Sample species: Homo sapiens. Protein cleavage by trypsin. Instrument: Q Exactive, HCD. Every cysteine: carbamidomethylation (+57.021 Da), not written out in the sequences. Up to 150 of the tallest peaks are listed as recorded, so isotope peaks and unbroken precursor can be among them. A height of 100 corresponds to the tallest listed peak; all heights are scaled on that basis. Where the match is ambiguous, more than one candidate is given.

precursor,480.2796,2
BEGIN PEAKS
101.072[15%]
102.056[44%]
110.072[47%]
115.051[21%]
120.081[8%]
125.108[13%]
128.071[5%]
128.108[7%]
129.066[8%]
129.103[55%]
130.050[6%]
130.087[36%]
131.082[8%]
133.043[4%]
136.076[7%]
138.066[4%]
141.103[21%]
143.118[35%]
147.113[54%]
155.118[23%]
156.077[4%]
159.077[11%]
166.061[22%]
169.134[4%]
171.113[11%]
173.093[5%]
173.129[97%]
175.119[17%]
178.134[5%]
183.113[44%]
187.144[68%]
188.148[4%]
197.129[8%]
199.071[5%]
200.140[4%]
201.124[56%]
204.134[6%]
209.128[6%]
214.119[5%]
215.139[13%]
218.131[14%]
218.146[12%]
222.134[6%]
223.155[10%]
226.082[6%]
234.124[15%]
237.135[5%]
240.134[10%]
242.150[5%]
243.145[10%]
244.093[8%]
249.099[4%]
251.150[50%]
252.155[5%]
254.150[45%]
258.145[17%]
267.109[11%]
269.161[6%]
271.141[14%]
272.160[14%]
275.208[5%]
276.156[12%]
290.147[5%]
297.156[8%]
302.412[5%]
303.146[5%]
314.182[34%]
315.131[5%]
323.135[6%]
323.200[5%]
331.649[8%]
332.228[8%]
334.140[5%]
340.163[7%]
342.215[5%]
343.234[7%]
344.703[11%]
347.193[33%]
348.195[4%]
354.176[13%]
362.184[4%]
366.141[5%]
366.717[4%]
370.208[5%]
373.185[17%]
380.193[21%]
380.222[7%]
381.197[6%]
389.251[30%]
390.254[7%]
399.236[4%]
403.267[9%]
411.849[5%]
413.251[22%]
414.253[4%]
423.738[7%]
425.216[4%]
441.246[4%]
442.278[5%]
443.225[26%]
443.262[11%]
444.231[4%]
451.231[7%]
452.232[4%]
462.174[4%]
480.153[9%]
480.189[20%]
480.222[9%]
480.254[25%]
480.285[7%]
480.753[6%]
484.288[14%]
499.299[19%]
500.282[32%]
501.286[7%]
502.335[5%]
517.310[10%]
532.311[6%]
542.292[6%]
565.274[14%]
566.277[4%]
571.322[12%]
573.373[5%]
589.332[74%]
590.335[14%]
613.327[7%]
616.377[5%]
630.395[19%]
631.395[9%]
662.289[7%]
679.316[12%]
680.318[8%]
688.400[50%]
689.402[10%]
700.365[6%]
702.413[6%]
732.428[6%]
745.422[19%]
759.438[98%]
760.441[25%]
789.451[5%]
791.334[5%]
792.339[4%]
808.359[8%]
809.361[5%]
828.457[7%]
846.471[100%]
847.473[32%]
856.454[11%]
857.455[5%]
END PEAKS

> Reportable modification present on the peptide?
Yes, it is modified: a diglycine remnant of ubiquitin on K5.

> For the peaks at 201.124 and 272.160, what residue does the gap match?
A difference of 71.036 is observed; it matches alanine (A), residue mass 71.037.

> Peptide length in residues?
8 residues long.

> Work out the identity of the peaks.
147.113 y1 | 276.156 y2 | 347.193 y3 | 589.332 y4 | 688.400 y5 | 344.703 y5^2+ | 759.438 y6 | 380.222 y6^2+ | 846.471 y7 | 423.738 y7^2+ | 201.124 b2 | 272.160 b3 | 129.103 y1-H2O | 130.087 y1-NH3 | 258.145 y2-H2O | 571.322 y4-H2O | 828.457 y7-H2O | 183.113 b2-H2O | 254.150 b3-H2O | 173.129 a2 | 131.082 int(SA-CO) | 143.118 int(AV-CO) | 159.077 int(SA) | 171.113 int(AV) | 314.182 int(K(gg)A) | 342.215 int(VK(gg)) | 413.251 int(AVK(gg)) | 425.216 int(K(gg)AE-H2O) | 443.225 int(K(gg)AE) | 484.288 int(AVK(gg)A) | 500.282 int(SAVK(gg)) | 542.292 int(VK(gg)AE) | 102.056 E immonium | 348.195 y3 M+1 | 414.253 int(AVK(gg)) M+1 | 444.231 int(K(gg)AE) M+1 | 501.286 int(SAVK(gg)) M+1 | 590.335 y4 M+1 | 689.402 y5 M+1 | 760.441 y6 M+1 | 847.473 y7 M+1

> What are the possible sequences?
LSAVK(gg)AEK (confident, 99%)

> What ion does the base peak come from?
That peak, m/z 846.471, is y7: the last 7 residues (SAVKAEK), charge 1+.